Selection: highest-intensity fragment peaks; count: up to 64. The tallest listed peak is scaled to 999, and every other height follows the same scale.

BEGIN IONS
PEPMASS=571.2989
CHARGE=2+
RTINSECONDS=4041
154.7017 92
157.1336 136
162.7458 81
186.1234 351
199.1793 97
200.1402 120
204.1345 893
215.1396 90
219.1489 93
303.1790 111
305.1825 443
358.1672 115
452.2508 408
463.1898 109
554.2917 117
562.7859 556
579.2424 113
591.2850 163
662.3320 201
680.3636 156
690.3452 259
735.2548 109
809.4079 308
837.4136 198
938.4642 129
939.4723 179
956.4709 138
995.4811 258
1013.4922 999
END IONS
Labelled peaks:
  1013.4922 y(9)+
  204.1345 y(2)+
  562.7859 precursor-NH3++
  305.1825 y(3)+
  452.2508 y(4)+
  186.1234 b(2)+
  809.4079 y(7)+
  690.3452 b(6)+
  995.4811 b(9)+
  837.4136 b(7)+
  591.2850 b(5)+
  680.3636 y(6)+
  956.4709 y(8)+
  938.4642 b(8)+
Candidate: KGFEEVFTGK
Confidence: secure
Mods: none | Chemical formula: C53H80N12O16 | Cleavages seen: 9 of 9 | Protein's organism: Aquifex aeolicus | Neutral mass: 1140.583 Da

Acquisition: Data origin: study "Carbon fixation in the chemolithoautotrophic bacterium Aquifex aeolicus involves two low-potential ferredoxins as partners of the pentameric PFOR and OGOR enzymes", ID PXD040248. Organism: Aquifex aeolicus. Shotgun proteomic profiling of the chemolithoautotrophic hyperthermophile Aquifex aeolicus grown on hydrogen, thiosulfate and CO2, to check which carbon fixation enzymes (reverse TCA cycle, putative Wood-Ljungdahl-like pathway) are produced. These two runs are duplicate total-protein extracts prepared with the S-Trap method; there is no experimental contrast. Conditions of this sample: strain: VF5; material: cells; medium: SME mineral medium with H2/CO2 and thiosulfate; time: late exponential phase; extract: soluble fraction. Proteolytic enzyme: trypsin. MS2 spectra: HCD, acquired on Q Exactive.